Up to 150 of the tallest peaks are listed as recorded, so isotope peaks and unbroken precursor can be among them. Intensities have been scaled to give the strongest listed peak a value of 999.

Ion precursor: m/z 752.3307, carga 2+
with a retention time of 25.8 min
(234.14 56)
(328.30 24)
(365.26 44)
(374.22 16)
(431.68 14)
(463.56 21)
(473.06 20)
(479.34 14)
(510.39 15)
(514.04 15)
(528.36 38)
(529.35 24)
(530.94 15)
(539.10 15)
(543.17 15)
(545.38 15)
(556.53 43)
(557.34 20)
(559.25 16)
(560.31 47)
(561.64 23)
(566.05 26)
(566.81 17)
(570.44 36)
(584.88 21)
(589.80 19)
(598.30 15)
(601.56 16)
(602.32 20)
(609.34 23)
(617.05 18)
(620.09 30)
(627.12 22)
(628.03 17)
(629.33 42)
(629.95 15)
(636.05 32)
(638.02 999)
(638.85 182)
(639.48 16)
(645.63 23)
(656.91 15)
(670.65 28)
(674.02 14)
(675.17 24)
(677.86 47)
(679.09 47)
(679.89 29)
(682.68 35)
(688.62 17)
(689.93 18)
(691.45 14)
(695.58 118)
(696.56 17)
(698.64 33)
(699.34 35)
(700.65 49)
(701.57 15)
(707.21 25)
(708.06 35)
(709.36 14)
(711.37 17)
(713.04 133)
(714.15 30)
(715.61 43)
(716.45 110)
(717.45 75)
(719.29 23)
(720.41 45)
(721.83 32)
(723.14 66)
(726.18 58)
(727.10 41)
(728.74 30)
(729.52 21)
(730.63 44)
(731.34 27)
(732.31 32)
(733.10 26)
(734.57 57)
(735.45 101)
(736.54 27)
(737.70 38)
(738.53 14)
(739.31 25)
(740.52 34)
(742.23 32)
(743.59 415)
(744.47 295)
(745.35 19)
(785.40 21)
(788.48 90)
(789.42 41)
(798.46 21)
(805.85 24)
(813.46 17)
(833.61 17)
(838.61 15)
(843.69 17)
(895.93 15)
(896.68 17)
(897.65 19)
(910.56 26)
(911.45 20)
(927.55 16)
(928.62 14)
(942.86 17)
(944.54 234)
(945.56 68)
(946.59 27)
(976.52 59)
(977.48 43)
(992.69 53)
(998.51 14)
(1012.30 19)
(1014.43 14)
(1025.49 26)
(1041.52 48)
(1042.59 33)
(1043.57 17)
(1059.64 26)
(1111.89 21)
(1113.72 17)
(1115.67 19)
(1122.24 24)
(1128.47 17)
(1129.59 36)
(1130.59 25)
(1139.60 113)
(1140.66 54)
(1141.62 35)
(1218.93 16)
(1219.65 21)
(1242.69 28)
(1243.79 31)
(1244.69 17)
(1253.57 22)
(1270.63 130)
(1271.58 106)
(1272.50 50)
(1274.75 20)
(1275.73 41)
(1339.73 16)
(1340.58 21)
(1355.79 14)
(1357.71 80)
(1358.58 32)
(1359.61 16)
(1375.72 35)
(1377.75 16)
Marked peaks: y(3) +MSK at 365.26 | y(4) +Y at 528.36 | y(6) +PY at 788.48 | y(7) +R at 944.54 | y(8) +D at 1059.64 | y(11)(2+) +GSA at 638.02 | y(12)(2+) +D at 695.58 | b(6) at 560.31 | b(7) +R at 716.45 | b(9) +PY at 976.52 | b(10) +Y at 1139.60 | b(11) +M at 1270.63 | b(12) +S at 1357.71 | b(7)-NH3 at 699.34 | b(11)-NH3 at 1253.57 | b(12)-NH3 at 1340.58 | p-H2O(2+) at 743.59 | y(6) isotope at 789.42 | y(7) isotope at 945.56 | b(9) isotope at 977.48 | b(10) isotope at 1140.66 | b(11) isotope at 1271.58 | b(12) isotope at 1358.58
Suggested sequence: NDGSADRPYYMSK, 99%
Calculated monoisotopic mass: 1502.6460 Da
Precursor mass error: +0.6 ppm
Matched intensity: 43%
Bonds covered: 9 of 12
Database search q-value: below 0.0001
Taxon: Canis lupus
Stretches of unproven order: G3-A5, P8-Y9

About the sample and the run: The sample was obtained from Canis lupus familiaris. Conditions of this sample: treatment: GST-galectin 8 pull-down; extract: apical biotinylation and two-step affinity purification. The digesting enzyme was trypsin. Acquired on LTQ Orbitrap Elite with CID. MS2 resolution: low (0.5 m/z tolerance).